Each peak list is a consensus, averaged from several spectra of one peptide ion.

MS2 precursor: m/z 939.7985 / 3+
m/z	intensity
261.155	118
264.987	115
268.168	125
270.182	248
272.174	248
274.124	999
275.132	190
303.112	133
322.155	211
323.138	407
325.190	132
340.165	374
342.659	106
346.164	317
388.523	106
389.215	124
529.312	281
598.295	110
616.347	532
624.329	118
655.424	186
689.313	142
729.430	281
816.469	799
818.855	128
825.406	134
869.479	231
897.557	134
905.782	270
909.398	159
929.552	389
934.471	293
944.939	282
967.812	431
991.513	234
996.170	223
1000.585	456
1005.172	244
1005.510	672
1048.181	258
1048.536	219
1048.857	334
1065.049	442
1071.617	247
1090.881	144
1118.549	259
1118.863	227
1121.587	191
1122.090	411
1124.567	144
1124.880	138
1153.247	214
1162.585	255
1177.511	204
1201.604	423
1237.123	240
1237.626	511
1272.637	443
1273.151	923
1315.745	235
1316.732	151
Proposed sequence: C[+57.0215]LAAC[+57.0215]IFDEHREPFAAISISGPISR (99%)
Chemical formula: C123H193N35O37S2
Monoisotopic mass: 2816.3738 Da
Explained intensity: 54%
Bonds covered: 15 of 24
Protein: Transcriptional repressor IclR (iclR, P16528)
Peak annotations: 268.168: internal GPI; 274.124: b2; 275.132: b2 iso1; 303.112: internal AAC[+57.0215]; 529.312: y5; 616.347: y6; 689.313: b6; 729.430: y7; 816.469: y8; 869.479: y16^2+; 929.552: y9; 944.939: b16^2+; 991.513: y18^2+; 1000.585: y10; 1065.049: y19^2+; 1071.617: y11; 1121.587: y20^2+; 1122.090: y20^2+ iso1; 1201.604: y21^2+; 1237.123: y22^2+; 1237.626: y22^2+ iso1; 1272.637: y23^2+; 1273.151: y23^2+ iso1; 1315.745: y13; 1316.732: y13 iso1

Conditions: The sample comes from Escherichia coli. Peptides were fragmented with HCD.